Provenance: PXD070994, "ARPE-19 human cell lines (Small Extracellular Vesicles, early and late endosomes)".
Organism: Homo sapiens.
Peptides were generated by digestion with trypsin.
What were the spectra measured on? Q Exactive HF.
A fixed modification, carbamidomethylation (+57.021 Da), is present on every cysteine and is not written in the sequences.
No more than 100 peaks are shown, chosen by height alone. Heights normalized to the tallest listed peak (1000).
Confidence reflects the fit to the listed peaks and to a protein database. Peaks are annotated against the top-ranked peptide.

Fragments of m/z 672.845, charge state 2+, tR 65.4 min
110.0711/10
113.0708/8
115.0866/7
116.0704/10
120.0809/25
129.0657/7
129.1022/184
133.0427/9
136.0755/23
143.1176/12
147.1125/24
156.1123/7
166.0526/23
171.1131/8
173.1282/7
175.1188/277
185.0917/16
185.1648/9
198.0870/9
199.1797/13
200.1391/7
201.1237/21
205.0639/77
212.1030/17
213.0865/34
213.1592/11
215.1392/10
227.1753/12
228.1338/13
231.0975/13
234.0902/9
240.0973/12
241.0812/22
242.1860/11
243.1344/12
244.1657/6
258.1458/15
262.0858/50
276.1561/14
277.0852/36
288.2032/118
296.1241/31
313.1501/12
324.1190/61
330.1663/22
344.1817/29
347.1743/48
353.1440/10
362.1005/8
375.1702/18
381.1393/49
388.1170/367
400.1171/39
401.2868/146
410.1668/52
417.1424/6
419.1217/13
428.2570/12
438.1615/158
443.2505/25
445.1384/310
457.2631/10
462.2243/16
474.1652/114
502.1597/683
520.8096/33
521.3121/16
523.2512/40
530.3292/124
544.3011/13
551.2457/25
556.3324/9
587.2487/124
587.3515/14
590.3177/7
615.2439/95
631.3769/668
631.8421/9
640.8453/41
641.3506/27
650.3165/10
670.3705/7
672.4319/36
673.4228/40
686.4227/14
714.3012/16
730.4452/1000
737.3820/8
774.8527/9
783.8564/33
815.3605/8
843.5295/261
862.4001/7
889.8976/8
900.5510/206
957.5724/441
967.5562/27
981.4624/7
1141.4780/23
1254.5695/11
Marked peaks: 175.1188 [y1+], 288.2032 [y2+], 401.2868 [y3+], 530.3292 [y4+], 631.3769 [y5+], 730.4452 [y6+], 843.5295 [y7+], 900.5510 [y8+], 957.5724 [y9+], 241.0812 [b2+], 388.1170 [b3+], 445.1384 [b4+], 502.1597 [b5+], 615.2439 [b6+], 815.3605 [b8+], 324.1190 [b3-CH4SO+], 381.1393 [b4-CH4SO+], 438.1615 [b5-CH4SO+], 551.2457 [b6-CH4SO+], 650.3165 [b7-CH4SO+], 213.0865 [a2+], 417.1424 [a4+], 474.1652 [a5+], 587.2487 [a6+], 640.8453 [p-CH4SO++], 143.1176 [internal GI-CO], 171.1131 [internal GI], 173.1282 [internal VT-CO], 185.1648 [internal IV-CO], 199.1797 [internal LI-CO], 201.1237 [internal VT], 205.0639 [internal M[Oxidation]G], 213.1592 [internal IV], 215.1392 [internal EL-CO], 227.1753 [internal LI], 228.1338 [internal GGI], 231.0975 [internal TE], 243.1344 [internal EL], 262.0858 [internal M[Oxidation]GG], 277.0852 [internal EM[Oxidation]], 330.1663 [internal VTE], 344.1817 [internal TEL], 375.1702 [internal M[Oxidation]GGI], 443.2505 [internal IVTE], 457.2631 [internal TELI], 641.3506 [p-CH4SO++ M+1]
Interpretation: [Gln->pyro-Glu]-QEM[Oxidation]GGIVTELIR, probability 99%
Modifications: cyclisation to pyroglutamate on the N-terminus and oxidation on M3
Matched intensity: 84%
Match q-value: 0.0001
Source protein: CD82 antigen (CD82, P27701)
Organism: Homo sapiens
Measured neutral mass: 1343.675 Da
Order taken from the database: Q1-E2